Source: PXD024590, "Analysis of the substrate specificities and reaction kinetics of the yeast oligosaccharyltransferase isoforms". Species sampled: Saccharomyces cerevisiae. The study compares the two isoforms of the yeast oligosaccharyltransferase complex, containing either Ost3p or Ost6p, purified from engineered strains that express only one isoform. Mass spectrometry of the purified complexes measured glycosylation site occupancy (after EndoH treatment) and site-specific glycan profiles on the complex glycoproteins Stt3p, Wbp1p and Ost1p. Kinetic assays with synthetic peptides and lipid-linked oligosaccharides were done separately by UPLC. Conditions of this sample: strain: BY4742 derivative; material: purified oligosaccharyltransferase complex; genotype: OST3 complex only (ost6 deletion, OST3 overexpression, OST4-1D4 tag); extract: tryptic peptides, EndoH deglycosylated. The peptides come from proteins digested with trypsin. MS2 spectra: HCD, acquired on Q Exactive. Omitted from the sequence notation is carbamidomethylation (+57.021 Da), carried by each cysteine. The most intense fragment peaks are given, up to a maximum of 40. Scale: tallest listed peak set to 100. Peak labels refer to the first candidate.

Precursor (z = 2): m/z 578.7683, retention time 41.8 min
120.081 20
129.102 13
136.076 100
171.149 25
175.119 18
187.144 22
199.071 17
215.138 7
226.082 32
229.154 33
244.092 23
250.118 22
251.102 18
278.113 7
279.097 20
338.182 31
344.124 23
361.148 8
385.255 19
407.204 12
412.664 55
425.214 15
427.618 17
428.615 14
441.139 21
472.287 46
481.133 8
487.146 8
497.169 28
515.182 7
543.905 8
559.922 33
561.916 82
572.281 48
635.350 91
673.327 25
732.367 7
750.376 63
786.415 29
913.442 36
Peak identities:
m/z 229.15: y2
m/z 385.26: y3
m/z 472.29: y4
m/z 635.35: y5
m/z 750.38: y6
m/z 913.44: y7
m/z 244.09: b2
m/z 732.37: y6-H2O
m/z 226.08: b2-H2O
m/z 250.12: NY-CO internal
m/z 251.10: YS internal
m/z 278.11: NY internal
m/z 279.10: YD internal
m/z 407.20: YSR internal
m/z 136.08: imm(Y)
Call: ENYDYSRPL - 99%
Share of listed intensity explained: 48%
Cleavages seen: 6 of 8
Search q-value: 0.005
Protein: Phosphatidylethanolamine N-methyltransferase (CHO2, P05374)
Termini: one end was not made by the enzyme